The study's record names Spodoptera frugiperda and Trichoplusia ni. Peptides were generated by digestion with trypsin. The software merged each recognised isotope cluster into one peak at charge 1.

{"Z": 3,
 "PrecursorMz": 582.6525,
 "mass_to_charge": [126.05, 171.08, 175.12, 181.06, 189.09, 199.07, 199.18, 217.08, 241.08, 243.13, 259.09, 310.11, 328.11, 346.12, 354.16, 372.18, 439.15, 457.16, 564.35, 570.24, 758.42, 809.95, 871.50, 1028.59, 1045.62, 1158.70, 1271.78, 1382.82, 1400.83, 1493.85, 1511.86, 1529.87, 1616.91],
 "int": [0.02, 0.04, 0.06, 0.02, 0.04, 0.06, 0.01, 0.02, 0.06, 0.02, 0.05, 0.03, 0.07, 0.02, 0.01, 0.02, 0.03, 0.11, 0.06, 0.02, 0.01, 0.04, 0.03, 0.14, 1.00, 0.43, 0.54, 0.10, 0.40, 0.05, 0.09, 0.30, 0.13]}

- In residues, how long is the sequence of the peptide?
  A total of 14 residues.

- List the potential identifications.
  ESEELIPLRDYLLR
P(correct): 99%

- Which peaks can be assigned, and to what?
  y1 = 175.12 | a2 = 189.09 | b2-H2O = 199.07 | b2 = 217.08 | int EE-H2O = 241.08 | int EL = 243.13 | int EE = 259.09 | b3-H2O = 328.11 | b3 = 346.12 | int EEL-H2O = 354.16 | int EEL = 372.18 | b4-H2O = 457.16 | y4 = 564.35 | b5-H2O = 570.24 | int PLRDYL = 758.42 | y8-NH3 = 1028.59 | y8 = 1045.62 | y9 = 1158.70 | y10 = 1271.78 | y11-H2O = 1382.82 | y11 = 1400.83 | y12-H2O = 1511.86 | y12 = 1529.87 | y13 = 1616.91

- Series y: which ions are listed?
  y1, y4, y8, y9, y10, y11, y12 and y13.

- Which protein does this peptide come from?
  Delta(24)-sterol reductase (LOC113501990, A0A7E5WFF5, Trichoplusia ni), residues 310 to 323.

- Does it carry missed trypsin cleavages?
  Missed cleavage count: 1; located after R9.